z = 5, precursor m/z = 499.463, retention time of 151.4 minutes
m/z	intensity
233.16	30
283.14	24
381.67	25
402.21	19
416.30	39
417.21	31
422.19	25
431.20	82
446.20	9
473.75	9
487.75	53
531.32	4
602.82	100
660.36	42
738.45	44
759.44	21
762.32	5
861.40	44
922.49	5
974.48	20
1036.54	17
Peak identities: 416.30 (y3), 531.32 (y4), 660.36 (y5), 759.44 (y6), 922.49 (y7), 1036.54 (y8), 602.82 (y10^2+), 402.21 (y10^3+), 422.19 (b3), 762.32 (b6), 381.67 (b6^2+), 861.40 (b7), 431.20 (b7^2+), 974.48 (b8), 487.75 (b8^2+), 283.14 (PAN internal), 446.20 (PANY internal)
ID: FHHPENVLITTPANYVEDLRK, high, 99%
Chemical formula: C113H173N31O33
Share of listed intensity explained: 82%
Cleavages seen: 11 of 20
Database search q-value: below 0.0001
Observed mass: 2492.279 Da
Order not fixed by the main ion series: F1-H3, P4-N6, I9-T11, P12-A13, L19-K21

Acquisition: Material from Pseudomonas putida KT2440 was analysed. Sample conditions: strain: PaW85 (KT2440 isogenic); material: whole cells; genotype: rluA deletion; medium: M9 glucose + casamino acids; time: mid-log phase. Proteolysis was carried out with trypsin. Acquired on LTQ Orbitrap XL.